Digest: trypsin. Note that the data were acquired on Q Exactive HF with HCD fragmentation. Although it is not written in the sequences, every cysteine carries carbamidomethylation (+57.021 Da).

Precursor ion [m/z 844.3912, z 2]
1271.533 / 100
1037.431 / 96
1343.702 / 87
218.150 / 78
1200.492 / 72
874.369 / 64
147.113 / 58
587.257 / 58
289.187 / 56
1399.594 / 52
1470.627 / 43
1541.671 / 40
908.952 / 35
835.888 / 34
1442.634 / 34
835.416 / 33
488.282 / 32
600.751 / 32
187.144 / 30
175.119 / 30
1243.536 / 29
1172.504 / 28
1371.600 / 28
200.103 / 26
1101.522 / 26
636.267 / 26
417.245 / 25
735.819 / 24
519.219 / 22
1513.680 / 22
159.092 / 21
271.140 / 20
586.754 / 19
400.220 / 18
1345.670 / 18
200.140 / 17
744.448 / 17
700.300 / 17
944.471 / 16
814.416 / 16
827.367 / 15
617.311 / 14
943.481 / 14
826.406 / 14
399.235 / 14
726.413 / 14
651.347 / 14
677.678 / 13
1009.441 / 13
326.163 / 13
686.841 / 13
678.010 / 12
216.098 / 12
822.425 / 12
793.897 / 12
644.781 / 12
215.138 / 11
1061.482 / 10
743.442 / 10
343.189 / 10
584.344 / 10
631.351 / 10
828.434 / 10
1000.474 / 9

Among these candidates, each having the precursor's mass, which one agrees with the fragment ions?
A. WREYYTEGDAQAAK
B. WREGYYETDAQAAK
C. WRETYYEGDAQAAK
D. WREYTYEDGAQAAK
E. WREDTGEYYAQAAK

The answer is E, WREDTGEYYAQAAK.

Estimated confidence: 0.99
Peak assignments: 147.113 (y1), 218.150 (y2), 289.187 (y3), 417.245 (y4), 488.282 (y5), 651.347 (y6), 814.416 (y7), 1000.474 (y9), 1101.522 (y10), 343.189 (b2), 587.257 (b4), 874.369 (b7), 1037.431 (b8), 519.219 (b8²⁺), 1200.492 (b9), 600.751 (b9²⁺), 1271.533 (b10), 636.267 (b10²⁺), 1399.594 (b11), 700.300 (b11²⁺), 1470.627 (b12), 735.819 (b12²⁺), 1541.671 (b13), 200.140 (y2-H2O), 399.235 (y4-H2O), 400.220 (y4-NH3), 326.163 (b2-NH3), 1009.441 (a8), 1172.504 (a9), 1243.536 (a10), 1371.600 (a11), 1442.634 (a12), 200.103 (internal-AQ), 271.140 (internal-AQA), 159.092 (immonium W)